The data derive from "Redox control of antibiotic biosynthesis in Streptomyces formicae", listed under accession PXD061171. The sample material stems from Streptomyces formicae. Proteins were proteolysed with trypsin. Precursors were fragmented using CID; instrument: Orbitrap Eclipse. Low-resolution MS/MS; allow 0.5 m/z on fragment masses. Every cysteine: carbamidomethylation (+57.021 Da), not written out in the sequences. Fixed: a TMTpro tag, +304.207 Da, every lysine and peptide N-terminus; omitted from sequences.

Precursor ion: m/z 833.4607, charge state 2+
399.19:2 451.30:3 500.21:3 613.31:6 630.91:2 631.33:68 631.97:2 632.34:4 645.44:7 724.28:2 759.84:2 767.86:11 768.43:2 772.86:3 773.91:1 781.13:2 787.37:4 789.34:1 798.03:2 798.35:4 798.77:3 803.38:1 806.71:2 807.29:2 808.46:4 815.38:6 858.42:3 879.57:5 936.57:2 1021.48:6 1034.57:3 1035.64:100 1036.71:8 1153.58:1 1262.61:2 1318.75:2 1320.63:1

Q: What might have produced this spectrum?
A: VAGIYAGVPWDTI
Confidence in the match: 0.99

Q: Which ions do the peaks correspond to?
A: {"613.31": "y5-H2O", "631.33": "y5", "645.44": "b4", "787.37": "y7", "808.46": "b5", "858.42": "y8", "879.57": "b6", "936.57": "b7", "1021.48": "y9", "1035.64": "b8", "1036.71": "b8 isotope", "1318.75": "b10"}

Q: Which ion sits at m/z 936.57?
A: Identity of m/z 936.57: b7 - the first 7 residues (VAGIYAG), charge 1+.

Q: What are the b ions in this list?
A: b4, b5, b6, b7, b8 and b10.